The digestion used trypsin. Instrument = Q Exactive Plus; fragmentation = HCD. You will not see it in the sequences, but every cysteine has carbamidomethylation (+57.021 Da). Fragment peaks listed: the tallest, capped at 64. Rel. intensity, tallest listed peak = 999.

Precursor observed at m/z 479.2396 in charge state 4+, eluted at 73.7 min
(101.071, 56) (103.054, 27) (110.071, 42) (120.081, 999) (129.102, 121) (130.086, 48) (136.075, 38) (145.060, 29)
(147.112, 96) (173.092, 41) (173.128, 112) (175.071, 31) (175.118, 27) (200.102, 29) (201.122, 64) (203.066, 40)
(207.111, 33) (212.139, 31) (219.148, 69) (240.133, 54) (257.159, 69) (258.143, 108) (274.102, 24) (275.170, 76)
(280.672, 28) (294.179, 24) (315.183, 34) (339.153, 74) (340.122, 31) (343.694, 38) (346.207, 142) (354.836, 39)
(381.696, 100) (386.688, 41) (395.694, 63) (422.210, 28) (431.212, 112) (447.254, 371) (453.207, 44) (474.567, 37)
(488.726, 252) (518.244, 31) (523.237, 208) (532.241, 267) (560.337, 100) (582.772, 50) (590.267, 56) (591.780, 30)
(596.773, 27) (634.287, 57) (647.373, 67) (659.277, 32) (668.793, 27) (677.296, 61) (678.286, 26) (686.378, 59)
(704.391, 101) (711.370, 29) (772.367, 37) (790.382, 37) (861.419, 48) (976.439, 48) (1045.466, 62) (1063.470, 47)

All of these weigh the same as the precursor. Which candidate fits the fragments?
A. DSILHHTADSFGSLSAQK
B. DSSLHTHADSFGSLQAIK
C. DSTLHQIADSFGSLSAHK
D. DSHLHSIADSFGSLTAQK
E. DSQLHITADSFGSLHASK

DSHLHSIADSFGSLTAQK, labeled D. Series b and y, matched ions: 4 for A, 2 for B, 2 for C, 23 for D and 2 for E.

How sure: confident
What each peak is:
imm. Q 101.071
imm. H 110.071
imm. F 120.081
y1-18 129.102
y1-17 130.086
int GS 145.060
y1 147.112
int TA 173.092
int SI-28 173.128
a2 175.071
int AQ 200.102
int SI 201.122
b2 203.066
y2-18 257.159
y2-17 258.143
int ADS 274.102
y2 275.170
y5^2+ 280.672
y6-18^2+ 315.183
b6^2+ 339.153
b3 340.122
y7-18^2+ 343.694
y3 346.207
b7-18^2+ 386.688
b7^2+ 395.694
b8-18^2+ 422.210
b8^2+ 431.212
y4 447.254
b4 453.207
b9^2+ 488.726
b10-18^2+ 523.237
b10^2+ 532.241
y5 560.337
b5 590.267
b11-18^2+ 596.773
b12^2+ 634.287
y6 647.373
b13-18^2+ 668.793
b6 677.296
y7-18 686.378
y7 704.391
b7-18 772.367
b7 790.382
b8 861.419
b9 976.439
b10-18 1045.466
b10 1063.470